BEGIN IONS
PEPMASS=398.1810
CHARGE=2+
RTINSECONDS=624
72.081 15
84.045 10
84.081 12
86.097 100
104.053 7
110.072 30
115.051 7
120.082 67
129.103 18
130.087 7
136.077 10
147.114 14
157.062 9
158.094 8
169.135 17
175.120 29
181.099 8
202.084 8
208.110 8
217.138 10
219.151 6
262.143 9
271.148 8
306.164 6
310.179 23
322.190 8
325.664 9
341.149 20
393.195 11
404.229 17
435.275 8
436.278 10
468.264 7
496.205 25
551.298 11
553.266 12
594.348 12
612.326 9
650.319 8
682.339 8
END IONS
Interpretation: EGICSMR
Probability: 0.95
Share of listed intensity explained: 32% | Bond coverage: 4 of 6 | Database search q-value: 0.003 | Organism: Saccharomyces cerevisiae | Measured neutral mass: 794.347 Da | Order not fixed by the main ion series: E1-I3
What each peak is: 86.097 is imm L/I | 175.120 is y(1)+ | 496.205 is y(4)+ | 393.195 is y(3)+ | 84.045 is imm E-H2O | 158.094 is y(1)-NH3+ | 104.053 is imm M | 306.164 is y(2)+

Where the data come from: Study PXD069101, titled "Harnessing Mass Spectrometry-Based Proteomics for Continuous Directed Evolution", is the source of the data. The biological material was derived from Saccharomyces cerevisiae. Experimental condition: method: nano C18 LC, Orbitrap Fusion DDA, label-free. The peptides result from digestion with trypsin. These are HCD spectra.